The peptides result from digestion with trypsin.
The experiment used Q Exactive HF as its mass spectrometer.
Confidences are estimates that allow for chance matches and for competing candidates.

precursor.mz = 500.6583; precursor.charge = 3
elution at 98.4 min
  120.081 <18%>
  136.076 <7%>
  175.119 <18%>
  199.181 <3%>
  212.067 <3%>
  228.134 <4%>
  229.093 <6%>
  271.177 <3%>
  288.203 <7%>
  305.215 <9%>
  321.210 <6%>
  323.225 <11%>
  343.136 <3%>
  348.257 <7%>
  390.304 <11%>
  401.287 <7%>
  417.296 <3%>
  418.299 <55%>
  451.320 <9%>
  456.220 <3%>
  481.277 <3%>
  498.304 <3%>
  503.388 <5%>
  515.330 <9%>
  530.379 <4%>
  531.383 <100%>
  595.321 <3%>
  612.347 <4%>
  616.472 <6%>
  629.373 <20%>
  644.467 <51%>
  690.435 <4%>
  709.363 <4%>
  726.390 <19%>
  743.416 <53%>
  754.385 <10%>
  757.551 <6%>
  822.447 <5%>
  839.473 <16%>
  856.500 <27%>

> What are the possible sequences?
(tmtpro)-ILILNNNLLR
How sure: 0.99

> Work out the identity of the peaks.
531.38 = b2+, 418.30 = b1+, 743.42 = y6+, 644.47 = b3+, 856.50 = y7+, 629.37 = y5+, 726.39 = y6-NH3+, 175.12 = y1+, 839.47 = y7-NH3+, 390.30 = a1+, 515.33 = y4+, 305.22 = tag ion, 288.20 = y2+, 401.29 = y3+, 616.47 = a3+, 229.09 = int. NN, 757.55 = b4+, 503.39 = a2+, 612.35 = y5-NH3+, 228.13 = int. LN, 343.14 = int. NNN, 498.30 = y4-NH3+, 456.22 = int. LNNN, 271.18 = y2-NH3+